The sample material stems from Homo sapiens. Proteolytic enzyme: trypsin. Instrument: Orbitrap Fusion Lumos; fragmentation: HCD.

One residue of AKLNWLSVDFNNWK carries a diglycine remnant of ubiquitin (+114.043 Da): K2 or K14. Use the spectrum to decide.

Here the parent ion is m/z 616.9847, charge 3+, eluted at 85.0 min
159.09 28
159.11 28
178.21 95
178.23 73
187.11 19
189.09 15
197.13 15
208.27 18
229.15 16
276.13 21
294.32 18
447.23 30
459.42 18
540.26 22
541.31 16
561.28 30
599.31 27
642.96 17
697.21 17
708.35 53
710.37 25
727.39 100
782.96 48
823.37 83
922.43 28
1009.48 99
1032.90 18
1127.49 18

Modification site K2, peptide AK[GG]LNWLSVDFNNWK. The ion evidence from b5 at 727.39, y6 at 823.37 and y8 at 1009.48 matches a modified K2 and not a modification on K14.

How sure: 0.99
Fragment ions:
y4	561.28
y5	708.35
y6	823.37
y8	1009.48
b4	541.31
b5	727.39
b5-17	710.37
int SV-28	159.11
int SV	187.11
W immonium	159.09